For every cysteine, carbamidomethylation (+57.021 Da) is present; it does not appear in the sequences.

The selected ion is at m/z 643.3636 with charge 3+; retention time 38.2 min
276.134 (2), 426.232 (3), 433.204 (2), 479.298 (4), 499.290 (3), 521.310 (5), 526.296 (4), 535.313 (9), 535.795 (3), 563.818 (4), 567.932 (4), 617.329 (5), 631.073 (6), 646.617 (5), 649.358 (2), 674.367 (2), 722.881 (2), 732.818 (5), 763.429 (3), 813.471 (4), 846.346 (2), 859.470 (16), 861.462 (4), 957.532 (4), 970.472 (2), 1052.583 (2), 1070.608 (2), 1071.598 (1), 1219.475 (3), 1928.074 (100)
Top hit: ERIQFGKPIGGTQLQQK - 0.90
Modifications: none
Chemical formula: C85H142N26O25
Calculated mass: 1927.0639 Da
Error: +2.6 ppm
Bond coverage: 5 of 16
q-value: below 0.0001
Neutral mass: 1927.069 Da
What each peak is:
426.232  internal PIGGT
499.290  y4-NH3
526.296  b9-H2O^2
535.313  b9^2
563.818  b10^2
674.367  b5
763.429  b14^2
859.470  b7
1052.583  b9-NH3
1928.074  parent

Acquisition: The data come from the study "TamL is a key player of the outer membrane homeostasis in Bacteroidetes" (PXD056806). Origin (species): Flavobacterium johnsoniae. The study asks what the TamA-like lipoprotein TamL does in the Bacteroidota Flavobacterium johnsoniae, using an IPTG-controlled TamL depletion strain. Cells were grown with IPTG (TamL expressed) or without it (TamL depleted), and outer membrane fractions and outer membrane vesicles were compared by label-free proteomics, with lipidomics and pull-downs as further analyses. Sample conditions: medium: CYE medium. Enzymatic digestion was performed using trypsin. Acquired on timsTOF Pro.